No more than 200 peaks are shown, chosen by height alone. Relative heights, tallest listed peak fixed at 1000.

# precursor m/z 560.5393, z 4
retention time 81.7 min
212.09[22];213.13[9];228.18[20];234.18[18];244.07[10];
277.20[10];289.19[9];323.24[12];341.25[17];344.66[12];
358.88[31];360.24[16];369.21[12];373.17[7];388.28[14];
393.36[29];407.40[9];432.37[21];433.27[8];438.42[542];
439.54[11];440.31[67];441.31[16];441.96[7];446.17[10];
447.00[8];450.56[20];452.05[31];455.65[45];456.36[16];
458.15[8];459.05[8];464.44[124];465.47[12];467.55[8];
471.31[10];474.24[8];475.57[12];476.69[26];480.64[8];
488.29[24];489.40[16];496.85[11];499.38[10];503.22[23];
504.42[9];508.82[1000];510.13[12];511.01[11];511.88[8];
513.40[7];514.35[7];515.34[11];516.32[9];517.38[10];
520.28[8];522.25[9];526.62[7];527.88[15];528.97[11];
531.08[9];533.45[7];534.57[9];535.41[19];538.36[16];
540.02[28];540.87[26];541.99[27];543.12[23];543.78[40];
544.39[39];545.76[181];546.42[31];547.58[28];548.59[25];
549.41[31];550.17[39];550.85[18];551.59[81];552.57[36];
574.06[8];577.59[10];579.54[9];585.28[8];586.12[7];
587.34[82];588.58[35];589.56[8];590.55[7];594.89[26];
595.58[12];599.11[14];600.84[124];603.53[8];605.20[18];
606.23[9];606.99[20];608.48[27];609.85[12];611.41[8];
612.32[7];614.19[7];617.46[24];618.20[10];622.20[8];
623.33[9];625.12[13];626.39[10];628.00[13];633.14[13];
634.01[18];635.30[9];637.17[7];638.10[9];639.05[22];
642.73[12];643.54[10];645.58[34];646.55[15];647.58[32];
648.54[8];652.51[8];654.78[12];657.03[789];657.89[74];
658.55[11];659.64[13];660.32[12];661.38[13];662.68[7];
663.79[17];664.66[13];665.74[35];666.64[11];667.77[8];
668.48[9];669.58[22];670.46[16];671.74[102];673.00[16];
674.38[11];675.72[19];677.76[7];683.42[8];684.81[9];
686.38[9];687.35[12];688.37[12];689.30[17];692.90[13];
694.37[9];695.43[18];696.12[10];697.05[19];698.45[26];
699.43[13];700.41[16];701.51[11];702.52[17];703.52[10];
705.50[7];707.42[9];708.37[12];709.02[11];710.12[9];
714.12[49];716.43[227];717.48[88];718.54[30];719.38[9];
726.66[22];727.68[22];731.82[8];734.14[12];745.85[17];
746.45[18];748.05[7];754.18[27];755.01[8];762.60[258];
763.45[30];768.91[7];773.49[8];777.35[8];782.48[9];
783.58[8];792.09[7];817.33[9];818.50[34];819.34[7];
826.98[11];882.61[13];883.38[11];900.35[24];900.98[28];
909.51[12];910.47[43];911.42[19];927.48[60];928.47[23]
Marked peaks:
  543.78 y9++
  657.03 y11++
  438.42 y11+++
  762.60 y13++
  508.82 y13+++
  551.59 y14+++
  900.35 y15++
  600.84 y15+++
  671.74 y17+++
  440.31 b4
  587.34 b5
  716.43 b6
  927.48 b8
  464.44 b8++
  545.76 y14-H2O+++
  441.31 b4 isotope
  717.48 b6 isotope
  928.47 b8 isotope
Peptide: VKIVFEPNPEGDEFKFESK
How sure: 99%
Mods: none
Mass error: +3.2 ppm
Explained intensity: 58%
Bonds covered: 6 of 18
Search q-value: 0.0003
Order not shown by the fragments: V1-K2, I3-V4, P7-N8, P9-E10, G11-K19

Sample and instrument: Peptides were produced with trypsin as the protease. Instrument: LTQ Orbitrap (fragmentation by CID). Low-resolution MS/MS; allow 0.5 m/z on fragment masses.